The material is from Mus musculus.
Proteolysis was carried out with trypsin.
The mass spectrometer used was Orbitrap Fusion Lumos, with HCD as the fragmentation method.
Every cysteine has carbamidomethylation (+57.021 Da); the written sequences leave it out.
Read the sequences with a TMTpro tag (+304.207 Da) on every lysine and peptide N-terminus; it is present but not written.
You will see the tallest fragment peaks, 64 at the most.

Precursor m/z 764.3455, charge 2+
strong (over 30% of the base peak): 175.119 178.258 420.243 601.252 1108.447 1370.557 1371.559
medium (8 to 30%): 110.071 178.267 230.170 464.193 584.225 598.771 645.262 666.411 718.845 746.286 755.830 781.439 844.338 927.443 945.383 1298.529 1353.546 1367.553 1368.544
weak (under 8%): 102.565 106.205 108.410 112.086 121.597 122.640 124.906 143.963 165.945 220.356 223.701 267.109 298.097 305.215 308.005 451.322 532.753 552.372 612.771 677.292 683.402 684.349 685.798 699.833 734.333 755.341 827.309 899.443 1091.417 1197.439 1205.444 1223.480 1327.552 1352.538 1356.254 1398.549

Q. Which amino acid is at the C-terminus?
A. Arginine, written R.

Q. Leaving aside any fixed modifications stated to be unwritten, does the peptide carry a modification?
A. No modifications to list.

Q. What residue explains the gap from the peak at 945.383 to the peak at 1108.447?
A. The spacing comes out at 163.064. That corresponds to tyrosine (Y), residue mass 163.063.

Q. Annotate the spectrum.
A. 110.071 imm(H); 112.086 imm(R-NH3); 175.119 y1+; 305.215 intact tag; 420.243 b1+; 464.193 y3+; 532.753 b7++; 584.225 y4-NH3+; 601.252 y4+; 612.771 b8++; 677.292 b9++; 684.349 b3+; 755.341 prec-H2O++; 755.830 prec-NH3++; 827.309 y7-NH3+; 844.338 y7+; 899.443 a6+; 927.443 b6+; 945.383 y8+; 1091.417 y9-NH3+; 1108.447 y9+

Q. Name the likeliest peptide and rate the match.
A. DYTGGEHCER 99%